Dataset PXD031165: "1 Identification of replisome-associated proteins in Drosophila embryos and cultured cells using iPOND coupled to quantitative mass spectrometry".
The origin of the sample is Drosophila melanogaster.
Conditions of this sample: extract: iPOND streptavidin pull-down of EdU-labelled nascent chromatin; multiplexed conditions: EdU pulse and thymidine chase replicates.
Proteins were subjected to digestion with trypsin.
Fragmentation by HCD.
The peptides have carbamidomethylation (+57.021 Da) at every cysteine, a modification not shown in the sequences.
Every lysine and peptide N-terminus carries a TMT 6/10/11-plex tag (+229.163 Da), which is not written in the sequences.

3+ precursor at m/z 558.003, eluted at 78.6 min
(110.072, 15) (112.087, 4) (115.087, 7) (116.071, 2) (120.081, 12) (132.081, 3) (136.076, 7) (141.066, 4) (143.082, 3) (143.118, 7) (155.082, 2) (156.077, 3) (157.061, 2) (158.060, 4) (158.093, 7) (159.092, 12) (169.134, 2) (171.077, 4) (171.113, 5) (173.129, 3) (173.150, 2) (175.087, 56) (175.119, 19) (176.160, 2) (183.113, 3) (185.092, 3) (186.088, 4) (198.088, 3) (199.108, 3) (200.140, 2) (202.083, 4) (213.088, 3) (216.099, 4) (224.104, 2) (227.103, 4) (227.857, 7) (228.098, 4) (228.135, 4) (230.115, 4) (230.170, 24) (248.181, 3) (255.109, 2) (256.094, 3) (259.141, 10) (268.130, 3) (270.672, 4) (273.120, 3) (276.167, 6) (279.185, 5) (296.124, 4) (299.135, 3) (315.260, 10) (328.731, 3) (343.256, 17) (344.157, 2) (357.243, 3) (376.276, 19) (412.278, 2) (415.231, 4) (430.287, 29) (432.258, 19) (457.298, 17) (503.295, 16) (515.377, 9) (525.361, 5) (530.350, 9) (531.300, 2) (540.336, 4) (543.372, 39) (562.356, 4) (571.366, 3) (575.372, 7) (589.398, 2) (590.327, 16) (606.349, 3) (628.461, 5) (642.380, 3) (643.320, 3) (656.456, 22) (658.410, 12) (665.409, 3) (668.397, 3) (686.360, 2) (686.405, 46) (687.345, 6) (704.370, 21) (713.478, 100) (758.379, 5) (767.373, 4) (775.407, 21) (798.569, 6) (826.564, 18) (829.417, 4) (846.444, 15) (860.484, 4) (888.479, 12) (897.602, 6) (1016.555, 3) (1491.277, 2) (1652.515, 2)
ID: ISILGLAANSAGVTR
Probability: 99%
Elemental formula: C70[13C]4H131N20[15N]O22; Cleavages seen: 13 of 14; Species: Drosophila melanogaster; Observed mass: 1670.987 Da
Peak labels: 112.087 -> immonium R-17; 115.087 -> internal-AA-28; 143.082 -> internal-AA; 143.118 -> internal-LG-28; 158.093 -> y1-17; 171.113 -> internal-LG; 175.119 -> y1; 186.088 -> internal-AN; 198.088 -> internal-SAG-18; 202.083 -> internal-NS; 216.099 -> internal-SAG; 228.135 -> internal-AGV; 230.170 -> tag ion; 255.109 -> internal-ANS-18; 259.141 -> y2-17; 273.120 -> internal-ANS; 276.167 -> y2; 315.260 -> a1; 343.256 -> b1; 344.157 -> internal-AANS; 412.278 -> b2-18; 415.231 -> y4-17; 430.287 -> b2; 432.258 -> y4; 503.295 -> y5; 515.377 -> a3; 525.361 -> b3-18; 543.372 -> b3; 590.327 -> y6; 628.461 -> a4; 656.456 -> b4; 686.360 -> y7-18; 687.345 -> y7-17; 704.370 -> y7; 713.478 -> b5; 758.379 -> y8-17; 775.407 -> y8; 798.569 -> a6; 826.564 -> b6; 829.417 -> y9-17; 846.444 -> y9; 897.602 -> b7; 1016.555 -> y11